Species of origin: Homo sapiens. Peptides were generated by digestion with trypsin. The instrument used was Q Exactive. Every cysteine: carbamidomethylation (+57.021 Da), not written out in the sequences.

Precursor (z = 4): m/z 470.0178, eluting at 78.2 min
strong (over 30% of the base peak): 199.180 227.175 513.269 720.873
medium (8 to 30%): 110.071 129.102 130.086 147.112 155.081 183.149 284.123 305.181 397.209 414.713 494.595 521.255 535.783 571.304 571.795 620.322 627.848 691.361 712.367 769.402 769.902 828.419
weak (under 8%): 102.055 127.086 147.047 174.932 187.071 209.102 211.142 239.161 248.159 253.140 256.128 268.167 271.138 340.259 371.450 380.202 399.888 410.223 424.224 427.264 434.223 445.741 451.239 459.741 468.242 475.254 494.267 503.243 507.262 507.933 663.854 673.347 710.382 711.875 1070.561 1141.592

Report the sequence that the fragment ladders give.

Since the precursor at m/z 470.0178 has charge 4+, its neutral mass is 1876.042 Da.

y series from the C-terminal end, starting value H2O + H+ (19.018):
y1 147.112: +128.094 = K
y2 248.159: +101.047 = T
y3 305.181: +57.022 = G
y4 434.223: +129.042 = E
y5 521.255: +87.032 = S
y6 620.322: +99.067 = V
y7 691.361: +71.039 = A
y8 828.419: +137.058 = H
y? 1070.561: +242.142 = a gap (could be E + L/I, or K + N, in either order)
y? 1141.592: +71.031 = A
Last y ion to whole peptide (MH+): 735.46 = unidentified residues

b ladder (N-terminus first), start = proton (1.007):
b2 227.175: +226.168 = a gap consistent with L/I + L/I
b3 340.259: +113.084 = L/I

b 340.259 plus y 1141.592 differs from the neutral mass plus two protons by 396.21 = unidentified residues

From these steps alone: <gap 226.168>L<gap 396.21>A<gap 242.142>HAVSEGTK. Each L may be isoleucine.

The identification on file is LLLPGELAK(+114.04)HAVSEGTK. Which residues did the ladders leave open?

The gap of 226.168 is LL, calculated 226.168.
The gap of 396.21 is PGEL, calculated 396.201.
The gap of 242.142 is K(+114.04), calculated 242.138.
Whole peptide: calculated 1876.042 Da, measured 1876.042.

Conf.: confident, 99%
Ions assigned:
147.112,y1
248.159,y2
305.181,y3
434.223,y4
521.255,y5
620.322,y6
691.361,y7
828.419,y8
414.713,y8++
1070.561,y9
535.783,y9++
1141.592,y10
571.304,y10++
627.848,y11++
720.873,y13++
769.402,y14++
513.269,y14+++
227.175,b2
340.259,b3
129.102,y1-H2O
130.086,y1-NH3
209.102,y4-NH3++
503.243,y5-H2O
673.347,y7-H2O
711.875,y13-H2O++
712.367,y13-NH3++
199.180,a2
127.086,int. PG-CO
155.081,int. PG
183.149,int. LP-CO
187.071,int. GE
211.142,int. LP
268.167,int. LPG
284.123,int. PGE
380.202,int. K(+114.04)H
397.209,int. LPGE
427.264,int. LAK(+114.04)
451.239,int. AK(+114.04)H
468.242,int. PGELA
710.382,int. PGELAK(+114.04)
102.055,immonium E
110.071,immonium H
769.902,y14++ isotope